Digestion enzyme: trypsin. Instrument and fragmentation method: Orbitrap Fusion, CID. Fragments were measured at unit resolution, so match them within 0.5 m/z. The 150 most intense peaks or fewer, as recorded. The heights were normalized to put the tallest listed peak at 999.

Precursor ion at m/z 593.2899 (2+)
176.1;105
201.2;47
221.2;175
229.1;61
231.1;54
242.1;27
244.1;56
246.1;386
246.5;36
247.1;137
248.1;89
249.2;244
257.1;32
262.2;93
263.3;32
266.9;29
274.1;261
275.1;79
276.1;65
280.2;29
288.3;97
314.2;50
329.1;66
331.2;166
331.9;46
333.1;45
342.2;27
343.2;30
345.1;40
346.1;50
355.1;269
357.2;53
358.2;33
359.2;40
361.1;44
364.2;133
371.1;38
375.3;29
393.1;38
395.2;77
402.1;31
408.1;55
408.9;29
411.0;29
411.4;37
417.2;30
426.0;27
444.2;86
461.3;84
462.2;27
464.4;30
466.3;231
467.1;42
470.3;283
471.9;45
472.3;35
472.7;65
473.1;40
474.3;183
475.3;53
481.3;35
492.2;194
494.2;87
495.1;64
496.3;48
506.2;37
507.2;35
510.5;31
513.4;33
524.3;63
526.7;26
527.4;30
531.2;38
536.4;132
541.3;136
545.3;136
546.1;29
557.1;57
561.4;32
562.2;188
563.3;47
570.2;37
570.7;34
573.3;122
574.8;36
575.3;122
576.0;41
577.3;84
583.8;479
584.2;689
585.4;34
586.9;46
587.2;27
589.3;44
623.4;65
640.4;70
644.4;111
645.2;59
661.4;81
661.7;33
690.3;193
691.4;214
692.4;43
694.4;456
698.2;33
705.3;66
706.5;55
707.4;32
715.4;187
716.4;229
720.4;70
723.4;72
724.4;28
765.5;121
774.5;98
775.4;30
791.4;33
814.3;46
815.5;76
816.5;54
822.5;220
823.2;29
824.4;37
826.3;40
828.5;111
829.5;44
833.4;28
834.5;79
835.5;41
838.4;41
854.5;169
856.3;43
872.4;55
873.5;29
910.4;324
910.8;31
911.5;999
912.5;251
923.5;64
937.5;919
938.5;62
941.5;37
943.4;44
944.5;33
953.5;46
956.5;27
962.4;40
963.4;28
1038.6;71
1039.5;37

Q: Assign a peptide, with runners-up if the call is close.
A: FTDGAVEAFTK (confidence 0.99)

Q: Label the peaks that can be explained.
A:
937.5: y9
584.2: precursor-H2O^2
694.4: y6
910.4: a9
249.2: b2
466.3: y4
822.5: y8
492.2: b5
474.3: b5-H2O
221.2: a2
364.2: b3
573.3: b6-H2O
765.5: y7
248.1: y2
577.3: y5-H2O
395.2: y3
1038.6: y10
720.4: b7
475.3: b5-H2O isotope
346.1: b3-H2O
467.1: y4 isotope
791.4: b8

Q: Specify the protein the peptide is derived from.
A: VDE lipocalin domain-containing protein (AB1Y20_002435, A0AB34J932), residues 97 to 107.

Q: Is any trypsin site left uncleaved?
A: None.

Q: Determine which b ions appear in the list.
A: b2, b3, b5, b7 and b8.